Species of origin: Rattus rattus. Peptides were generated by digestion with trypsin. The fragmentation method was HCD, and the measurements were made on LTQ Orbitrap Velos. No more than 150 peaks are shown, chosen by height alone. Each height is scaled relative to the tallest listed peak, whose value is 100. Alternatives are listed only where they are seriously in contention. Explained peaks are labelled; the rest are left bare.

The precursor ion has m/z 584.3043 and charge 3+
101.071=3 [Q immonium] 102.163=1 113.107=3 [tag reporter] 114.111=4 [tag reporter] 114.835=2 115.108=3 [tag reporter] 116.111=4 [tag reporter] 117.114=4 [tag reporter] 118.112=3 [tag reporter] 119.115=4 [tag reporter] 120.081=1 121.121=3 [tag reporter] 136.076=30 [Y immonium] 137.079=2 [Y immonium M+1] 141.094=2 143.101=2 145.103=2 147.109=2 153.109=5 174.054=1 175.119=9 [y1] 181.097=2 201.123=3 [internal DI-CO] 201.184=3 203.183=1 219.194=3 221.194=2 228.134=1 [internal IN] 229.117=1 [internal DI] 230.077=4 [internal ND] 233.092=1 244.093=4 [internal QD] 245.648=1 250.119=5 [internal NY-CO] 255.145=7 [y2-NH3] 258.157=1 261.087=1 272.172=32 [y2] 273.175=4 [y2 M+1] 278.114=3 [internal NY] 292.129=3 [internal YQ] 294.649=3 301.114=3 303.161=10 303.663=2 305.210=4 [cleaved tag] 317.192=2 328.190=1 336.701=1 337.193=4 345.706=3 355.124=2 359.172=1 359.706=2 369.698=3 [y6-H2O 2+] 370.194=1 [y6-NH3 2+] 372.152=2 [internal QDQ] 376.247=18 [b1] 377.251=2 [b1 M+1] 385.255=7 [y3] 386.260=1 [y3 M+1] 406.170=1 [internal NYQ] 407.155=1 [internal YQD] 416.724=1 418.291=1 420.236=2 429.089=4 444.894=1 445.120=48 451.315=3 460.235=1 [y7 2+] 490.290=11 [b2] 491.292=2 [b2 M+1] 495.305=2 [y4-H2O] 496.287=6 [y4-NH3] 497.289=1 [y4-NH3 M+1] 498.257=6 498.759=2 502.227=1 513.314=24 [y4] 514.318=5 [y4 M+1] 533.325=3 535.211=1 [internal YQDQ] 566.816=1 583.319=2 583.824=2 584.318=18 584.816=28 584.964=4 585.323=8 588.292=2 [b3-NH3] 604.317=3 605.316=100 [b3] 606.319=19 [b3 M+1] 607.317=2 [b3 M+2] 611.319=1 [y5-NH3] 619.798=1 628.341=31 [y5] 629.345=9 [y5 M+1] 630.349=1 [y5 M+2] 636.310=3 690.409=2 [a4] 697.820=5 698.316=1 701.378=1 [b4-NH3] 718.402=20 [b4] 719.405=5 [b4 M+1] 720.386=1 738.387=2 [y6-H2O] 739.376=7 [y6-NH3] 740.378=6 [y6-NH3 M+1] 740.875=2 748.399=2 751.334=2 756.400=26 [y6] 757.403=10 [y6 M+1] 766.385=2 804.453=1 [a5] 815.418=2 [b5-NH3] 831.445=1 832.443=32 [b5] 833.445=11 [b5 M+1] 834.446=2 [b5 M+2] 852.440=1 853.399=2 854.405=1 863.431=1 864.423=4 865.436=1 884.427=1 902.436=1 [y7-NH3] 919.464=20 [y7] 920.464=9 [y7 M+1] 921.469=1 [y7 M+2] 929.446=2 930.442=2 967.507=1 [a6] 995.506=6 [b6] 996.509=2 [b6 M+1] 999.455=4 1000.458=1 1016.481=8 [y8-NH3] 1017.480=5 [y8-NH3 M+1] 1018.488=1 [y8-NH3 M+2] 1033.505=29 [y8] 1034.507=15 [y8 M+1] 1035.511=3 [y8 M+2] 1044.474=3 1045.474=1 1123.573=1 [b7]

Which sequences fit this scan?
(+304.21)-ANDINYQDQIPR
ID confidence: 0.99
Other candidates: none

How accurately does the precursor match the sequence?
The m/z should be 584.3057 in theory, so the error is -2.4 ppm.

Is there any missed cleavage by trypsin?
None were missed.